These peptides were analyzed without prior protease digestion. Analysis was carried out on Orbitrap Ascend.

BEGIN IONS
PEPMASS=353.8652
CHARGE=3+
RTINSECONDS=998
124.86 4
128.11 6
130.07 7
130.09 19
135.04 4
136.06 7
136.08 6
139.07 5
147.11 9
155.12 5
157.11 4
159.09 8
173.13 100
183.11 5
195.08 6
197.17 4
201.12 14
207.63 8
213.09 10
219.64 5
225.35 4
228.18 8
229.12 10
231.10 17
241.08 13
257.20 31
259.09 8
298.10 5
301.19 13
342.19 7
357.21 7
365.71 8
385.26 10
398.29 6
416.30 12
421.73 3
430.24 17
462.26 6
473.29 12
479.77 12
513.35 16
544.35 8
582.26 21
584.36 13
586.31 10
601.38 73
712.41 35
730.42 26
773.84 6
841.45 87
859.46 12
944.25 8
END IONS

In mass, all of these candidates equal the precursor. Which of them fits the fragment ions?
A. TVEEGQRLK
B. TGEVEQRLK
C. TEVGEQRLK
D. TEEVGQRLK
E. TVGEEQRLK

The answer is A.

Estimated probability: 99%
Ions assigned: 147.11 -> y1 +K | 416.30 -> y3 +RL | 544.35 -> y4 +Q | 601.38 -> y5 +G | 301.19 -> y5^2 | 730.42 -> y6 +E | 365.71 -> y6^2 | 859.46 -> y7 +E | 430.24 -> y7^2 | 479.77 -> y8^2 +V | 201.12 -> b2 +TV | 130.09 -> y1-NH3 | 398.29 -> y3-H2O | 584.36 -> y5-NH3 | 712.41 -> y6-H2O | 841.45 -> y7-H2O | 183.11 -> b2-H2O | 173.13 -> a2 | 229.12 -> internal VE | 231.10 -> internal EE-CO | 241.08 -> internal EE-H2O | 259.09 -> internal EE | 342.19 -> internal GQR